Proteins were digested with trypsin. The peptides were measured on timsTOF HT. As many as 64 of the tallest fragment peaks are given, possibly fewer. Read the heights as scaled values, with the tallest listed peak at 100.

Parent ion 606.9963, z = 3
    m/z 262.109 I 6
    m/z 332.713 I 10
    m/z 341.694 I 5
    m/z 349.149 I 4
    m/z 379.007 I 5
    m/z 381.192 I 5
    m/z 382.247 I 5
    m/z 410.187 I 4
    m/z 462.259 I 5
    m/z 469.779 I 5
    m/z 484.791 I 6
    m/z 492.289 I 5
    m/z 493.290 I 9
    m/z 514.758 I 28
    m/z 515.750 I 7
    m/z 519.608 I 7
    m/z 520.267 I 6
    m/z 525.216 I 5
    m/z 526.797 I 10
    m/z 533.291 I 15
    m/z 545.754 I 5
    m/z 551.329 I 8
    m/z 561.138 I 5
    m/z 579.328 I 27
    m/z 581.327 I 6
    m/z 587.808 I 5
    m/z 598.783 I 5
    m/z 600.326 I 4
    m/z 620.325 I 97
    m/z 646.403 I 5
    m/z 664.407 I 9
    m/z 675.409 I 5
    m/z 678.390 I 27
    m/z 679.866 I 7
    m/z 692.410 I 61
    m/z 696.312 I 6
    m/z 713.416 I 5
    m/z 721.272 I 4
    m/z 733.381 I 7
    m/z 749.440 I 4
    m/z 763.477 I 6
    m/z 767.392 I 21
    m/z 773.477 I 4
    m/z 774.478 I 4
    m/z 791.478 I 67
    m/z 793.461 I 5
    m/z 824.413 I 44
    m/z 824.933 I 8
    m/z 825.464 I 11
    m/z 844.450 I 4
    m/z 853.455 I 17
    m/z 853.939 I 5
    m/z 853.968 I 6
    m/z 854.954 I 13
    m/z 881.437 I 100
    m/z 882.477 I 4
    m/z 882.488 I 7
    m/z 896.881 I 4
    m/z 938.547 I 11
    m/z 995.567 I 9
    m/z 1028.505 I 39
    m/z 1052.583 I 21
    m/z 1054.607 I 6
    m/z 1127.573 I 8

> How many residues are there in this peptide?
Number of residues: 18.

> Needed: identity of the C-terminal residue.
Lysine (K).

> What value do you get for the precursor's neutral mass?
First m/z − 1.00728, then × 3: 1817.967 Da.

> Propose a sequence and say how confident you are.
IGAIHSIVFGGFSAESVK
Confidence: very strong, 99%

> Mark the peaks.
881.44 is y9 | 620.33 is y6 | 791.48 is b8 | 692.41 is b7 | 824.41 is y8 | 1028.51 is y10 | 514.76 is y10(2+) | 579.33 is b6 | 767.39 is y7 | 1052.58 is b11 | 853.46 is y17(2+) | 533.29 is y5 | 938.55 is b9 | 526.80 is b11(2+) | 995.57 is b10 | 551.33 is a6 | 824.93 is y16(2+) | 1127.57 is y11 | 492.29 is b5 | 469.78 is b9(2+) | 462.26 is y4 | 844.45 is y17-18(2+) | 600.33 is b12(2+) | 349.15 is int. GGFS | 773.48 is b8-18 | 774.48 is b8-18 isotope

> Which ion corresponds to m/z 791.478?
The identity of the m/z 791.478 peak is b8: the first 8 residues (IGAIHSIV), charge 1+.

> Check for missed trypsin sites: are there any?
Zero.